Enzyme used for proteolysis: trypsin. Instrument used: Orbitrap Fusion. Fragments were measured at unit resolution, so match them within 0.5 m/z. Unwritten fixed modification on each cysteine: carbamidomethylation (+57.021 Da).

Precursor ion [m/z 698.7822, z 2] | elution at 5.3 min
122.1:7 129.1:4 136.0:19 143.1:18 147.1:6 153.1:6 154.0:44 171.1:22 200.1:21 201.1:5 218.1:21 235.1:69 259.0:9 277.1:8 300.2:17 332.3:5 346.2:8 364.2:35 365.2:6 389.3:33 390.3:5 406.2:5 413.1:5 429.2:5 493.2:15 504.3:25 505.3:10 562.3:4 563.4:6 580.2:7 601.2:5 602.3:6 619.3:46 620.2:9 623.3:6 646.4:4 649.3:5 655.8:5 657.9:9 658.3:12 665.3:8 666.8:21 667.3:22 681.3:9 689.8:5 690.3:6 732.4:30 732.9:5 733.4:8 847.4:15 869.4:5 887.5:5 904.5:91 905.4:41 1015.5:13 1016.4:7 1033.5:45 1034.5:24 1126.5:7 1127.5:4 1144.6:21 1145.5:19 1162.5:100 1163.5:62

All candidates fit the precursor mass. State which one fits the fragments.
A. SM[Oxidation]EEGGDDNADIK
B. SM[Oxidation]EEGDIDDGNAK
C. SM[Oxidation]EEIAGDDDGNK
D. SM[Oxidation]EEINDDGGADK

Select B (SM[Oxidation]EEGDIDDGNAK). Matched fragment ions of the b and y series: 8 for A, 15 for B, 8 for C and 9 for D.

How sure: secure
Identified fragments:
y1-H2O	129.1
y1	147.1
y2 or b2-NH3	218.1
b2	235.1
y3	332.3
b3-H2O	346.2
b3	364.2
b3 isotope	365.2
y4	389.3
y4 isotope	390.3
b4	493.2
y5	504.3
y5 isotope	505.3
y6-H2O	601.2
y6-NH3	602.3
y6	619.3
y6 isotope	620.2
b6	665.3
precursor-H2O^2	689.8
y7	732.4
y8	847.4
y9	904.5
y9 isotope	905.4
y10-H2O	1015.5
y10	1033.5
y10 isotope	1034.5
y11-H2O	1144.6
y11-H2O isotope	1145.5
y11	1162.5
y11 isotope	1163.5